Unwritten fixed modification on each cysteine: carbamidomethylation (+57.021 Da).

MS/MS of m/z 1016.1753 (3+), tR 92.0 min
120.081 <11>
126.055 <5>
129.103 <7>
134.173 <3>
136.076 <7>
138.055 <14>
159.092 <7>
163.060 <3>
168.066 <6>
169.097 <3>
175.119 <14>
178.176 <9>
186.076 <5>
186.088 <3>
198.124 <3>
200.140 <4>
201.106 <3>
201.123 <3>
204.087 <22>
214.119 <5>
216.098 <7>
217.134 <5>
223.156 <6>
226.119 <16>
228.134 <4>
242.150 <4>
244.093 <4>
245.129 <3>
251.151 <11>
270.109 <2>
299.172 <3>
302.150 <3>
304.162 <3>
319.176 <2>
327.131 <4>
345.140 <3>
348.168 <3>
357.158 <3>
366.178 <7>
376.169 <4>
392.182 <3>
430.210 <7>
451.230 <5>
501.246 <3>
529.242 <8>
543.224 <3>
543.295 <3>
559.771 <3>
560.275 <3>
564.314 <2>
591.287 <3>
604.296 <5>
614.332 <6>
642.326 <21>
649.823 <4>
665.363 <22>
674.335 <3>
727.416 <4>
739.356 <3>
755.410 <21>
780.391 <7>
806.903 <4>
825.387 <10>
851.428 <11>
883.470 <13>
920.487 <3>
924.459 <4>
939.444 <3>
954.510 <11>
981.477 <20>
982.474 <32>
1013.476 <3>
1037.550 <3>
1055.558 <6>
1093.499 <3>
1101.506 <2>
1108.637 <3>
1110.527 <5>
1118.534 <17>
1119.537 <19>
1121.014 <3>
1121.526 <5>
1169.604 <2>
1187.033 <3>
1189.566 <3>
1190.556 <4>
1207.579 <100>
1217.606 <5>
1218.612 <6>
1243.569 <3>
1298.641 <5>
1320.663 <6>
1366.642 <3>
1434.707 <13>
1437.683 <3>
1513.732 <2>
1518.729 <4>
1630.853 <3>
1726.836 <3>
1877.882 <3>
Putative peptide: HLDYLIQATNETNVNIPQMADTLFER, firm
Mods: none; Monoisotopic mass: 3045.4866 Da; Explained intensity: 63%; Order taken from the database: H1-L2, T12-N13
Peak labels:
175.119: y1
304.162: y2
451.230: y3
226.119: y3^2+
564.314: y4
665.363: y5
780.391: y6
851.428: y7
982.474: y8
1110.527: y9
1207.579: y10
604.296: y10^2+
1320.663: y11
1434.707: y12
251.151: b2
366.178: b3
529.242: b4
642.326: b5
755.410: b6
883.470: b7
954.510: b8
1055.558: b9
1169.604: b10
1298.641: b11
649.823: b11^2+
1513.732: b13
806.903: b14^2+
1726.836: b15
1093.499: y9-NH3
1189.566: y10-H2O
1190.556: y10-NH3
348.168: b3-H2O
1037.550: b9-H2O
223.156: a2
501.246: a4
614.332: a5
727.416: a6
200.140: int NI-CO
214.119: int NV
216.098: int TN
228.134: int NI
242.150: int IQ
244.093: int NE
327.131: int TNE-H2O
345.140: int TNE
357.158: int PQM
392.182: int LDY
543.224: int PQMAD
120.081: imm F
136.076: imm Y
Apparently also in the isolation window: MPFGQLMSEFGGSGTGGWVHGVSFSASGNR/3 at m/z 1015.47, with b3 376.169, y6 591.287, b6 674.335, y8 825.387, y9 924.459, y10 981.477, y11 1118.534, y12 1217.606

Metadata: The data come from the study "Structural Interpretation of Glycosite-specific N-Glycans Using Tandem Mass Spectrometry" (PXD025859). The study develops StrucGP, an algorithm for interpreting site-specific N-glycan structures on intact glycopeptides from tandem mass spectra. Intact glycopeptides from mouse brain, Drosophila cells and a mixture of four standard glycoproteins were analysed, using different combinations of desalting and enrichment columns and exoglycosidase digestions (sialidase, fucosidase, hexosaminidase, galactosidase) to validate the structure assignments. Recorded for this sample: organism: Mus musculus; material: brain; treatment: hexosaminidase. Protease: trypsin. The measurements used Orbitrap Fusion Lumos as the mass spectrometer and HCD for fragmentation.